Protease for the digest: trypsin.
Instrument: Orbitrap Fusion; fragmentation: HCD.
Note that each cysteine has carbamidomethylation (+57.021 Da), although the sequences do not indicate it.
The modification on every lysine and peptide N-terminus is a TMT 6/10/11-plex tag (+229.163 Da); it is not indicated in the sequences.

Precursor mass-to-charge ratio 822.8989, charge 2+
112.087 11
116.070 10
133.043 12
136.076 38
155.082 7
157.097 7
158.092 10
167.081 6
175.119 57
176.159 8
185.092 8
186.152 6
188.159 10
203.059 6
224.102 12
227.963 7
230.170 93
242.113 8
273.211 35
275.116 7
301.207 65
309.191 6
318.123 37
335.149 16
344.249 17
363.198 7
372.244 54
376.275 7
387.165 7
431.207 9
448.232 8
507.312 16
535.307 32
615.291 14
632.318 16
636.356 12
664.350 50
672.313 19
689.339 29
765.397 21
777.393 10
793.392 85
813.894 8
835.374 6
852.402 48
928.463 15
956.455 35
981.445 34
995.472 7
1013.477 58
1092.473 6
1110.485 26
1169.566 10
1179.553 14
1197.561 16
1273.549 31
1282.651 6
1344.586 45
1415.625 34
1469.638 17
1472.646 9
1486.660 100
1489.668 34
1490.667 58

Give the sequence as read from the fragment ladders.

Precursor neutral mass is 1643.783 Da (m/z 822.8989, charge state 2+).

y ions: C-terminus first, starting mass water plus a proton (19.018):
y1 175.119: +156.101 = R
y2 335.149: +160.030 = C(+57.02)
y3 448.232: +113.083 = L/I
y5 632.318: +184.086 = a gap consistent with P + S
y6 689.339: +57.021 = G
y7 852.402: +163.063 = Y
y8 981.445: +129.043 = E
y9 1110.485: +129.040 = E
y10 1273.549: +163.064 = Y
y11 1344.586: +71.037 = A
Whole peptide (MH+) minus the last y ion: 300.20 = A with the terminal +229.16

b fragments, read from the N-terminus, starting with one proton (1.007):
b1 301.207: +300.200 = A with the terminal +229.16
b2 372.244: +71.037 = A
b3 535.307: +163.063 = Y
b4 664.350: +129.043 = E
b5 793.392: +129.042 = E
b6 956.455: +163.063 = Y
b7 1013.477: +57.022 = G
b9 1197.561: +184.084 = a gap consistent with P + S
Step from the final b ion to the whole peptide (MH+ - H2O): 429.22 = an open gap

Putting the steps together: AAYEEYG<184.084>LCR. This is not a full sequence. Leu and Ile weigh the same, so both are written L.

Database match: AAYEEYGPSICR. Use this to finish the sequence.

Gap 184.084 -> PS (184.085)
Whole peptide: calculated 1643.782 Da, measured 1643.783.

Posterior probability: 0.99
Peak assignments:
* 175.119 = y1+
* 335.149 = y2+
* 448.232 = y3+
* 632.318 = y5+
* 689.339 = y6+
* 852.402 = y7+
* 981.445 = y8+
* 1110.485 = y9+
* 1273.549 = y10+
* 1344.586 = y11+
* 301.207 = b1+
* 372.244 = b2+
* 535.307 = b3+
* 664.350 = b4+
* 793.392 = b5+
* 956.455 = b6+
* 1013.477 = b7+
* 1197.561 = b9+
* 158.092 = y1-NH3+
* 318.123 = y2-NH3+
* 431.207 = y3-NH3+
* 615.291 = y5-NH3+
* 672.313 = y6-NH3+
* 835.374 = y7-NH3+
* 1092.473 = y9-H2O+
* 995.472 = b7-H2O+
* 1179.553 = b9-H2O+
* 273.211 = a1+
* 344.249 = a2+
* 507.312 = a3+
* 636.356 = a4+
* 765.397 = a5+
* 928.463 = a6+
* 1169.566 = a9+
* 813.894 = prec-H2O++
* 155.082 = int GP
* 157.097 = int PS-CO
* 167.081 = int PS-H2O
* 185.092 = int PS
* 224.102 = int GPS-H2O
* 242.113 = int GPS
* 112.087 = imm R-NH3
* 133.043 = imm C(cam)
* 136.076 = imm Y
* 230.170 = whole tag